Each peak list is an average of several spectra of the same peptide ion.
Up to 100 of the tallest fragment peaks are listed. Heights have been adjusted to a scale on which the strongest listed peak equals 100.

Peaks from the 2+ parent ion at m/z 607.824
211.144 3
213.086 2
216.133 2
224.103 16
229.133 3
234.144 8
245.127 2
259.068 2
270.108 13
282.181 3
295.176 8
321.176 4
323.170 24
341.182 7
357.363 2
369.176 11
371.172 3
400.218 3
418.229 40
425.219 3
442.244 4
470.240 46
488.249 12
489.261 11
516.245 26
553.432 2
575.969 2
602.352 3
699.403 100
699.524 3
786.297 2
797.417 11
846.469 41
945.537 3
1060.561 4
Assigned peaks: y2 = 234.144, y3 = 321.176, y4 = 418.229, y5 = 489.261, y6 = 602.352, y7 = 699.403, y8 = 846.469, y9 = 945.537, b3 = 270.108, b4 = 369.176, b5 = 516.245, b8 = 797.417, y2-H2O = 216.133, y4-H2O = 400.218, a4 = 341.182, a5 = 488.249, int PL = 211.144, int FP = 245.127, int PLA = 282.181
Shortlist:
- G[+27.9949]PSVFPLAPSSK 99%
Bonds covered: 8 of 11
Residues the ladder does not order: G1-S3, S11-K12

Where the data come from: The fragmentation method was HCD.